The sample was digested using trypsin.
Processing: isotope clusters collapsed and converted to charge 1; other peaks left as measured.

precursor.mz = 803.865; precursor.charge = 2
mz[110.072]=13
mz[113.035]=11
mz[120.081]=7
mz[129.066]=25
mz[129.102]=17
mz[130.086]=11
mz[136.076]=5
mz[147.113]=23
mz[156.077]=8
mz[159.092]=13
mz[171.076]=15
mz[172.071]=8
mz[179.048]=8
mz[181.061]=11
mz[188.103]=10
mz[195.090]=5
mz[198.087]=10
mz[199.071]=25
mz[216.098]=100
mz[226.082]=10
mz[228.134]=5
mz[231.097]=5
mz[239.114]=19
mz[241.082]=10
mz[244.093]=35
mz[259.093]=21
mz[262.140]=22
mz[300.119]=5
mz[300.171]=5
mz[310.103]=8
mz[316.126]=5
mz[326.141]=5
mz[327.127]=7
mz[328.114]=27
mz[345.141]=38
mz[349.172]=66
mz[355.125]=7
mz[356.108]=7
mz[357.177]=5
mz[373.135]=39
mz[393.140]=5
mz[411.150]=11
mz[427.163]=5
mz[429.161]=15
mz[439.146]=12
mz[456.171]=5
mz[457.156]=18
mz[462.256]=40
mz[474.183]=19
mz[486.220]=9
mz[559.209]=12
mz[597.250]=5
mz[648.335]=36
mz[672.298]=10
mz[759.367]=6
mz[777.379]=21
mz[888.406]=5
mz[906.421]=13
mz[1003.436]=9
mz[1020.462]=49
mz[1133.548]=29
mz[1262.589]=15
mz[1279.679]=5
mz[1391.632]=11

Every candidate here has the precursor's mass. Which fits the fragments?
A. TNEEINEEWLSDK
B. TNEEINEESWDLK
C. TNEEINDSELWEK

Pick A, TNEEINEEWLSDK. The number of matched b and y ions is 14 for A, 11 for B and 9 for C.

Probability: 0.99
Marked peaks: 147.113 y1, 262.140 y2, 349.172 y3, 462.256 y4, 648.335 y5, 777.379 y6, 906.421 y7, 1020.462 y8, 1133.548 y9, 1262.589 y10, 1391.632 y11, 216.098 b2, 345.141 b3, 474.183 b4, 129.102 y1-18, 130.086 y1-17, 759.367 y6-18, 888.406 y7-18, 1003.436 y8-17, 198.087 b2-18, 199.071 b2-17, 327.127 b3-18, 328.114 b3-17, 456.171 b4-18, 457.156 b4-17, 188.103 a2, 226.082 int NE-18, 228.134 int IN, 231.097 int EE-28, 241.082 int EE-18, 244.093 int NE, 259.093 int EE, 300.171 int WL, 355.125 int NEE-18, 357.177 int EIN, 373.135 int NEE, 486.220 int NEEI, 159.092 imm. W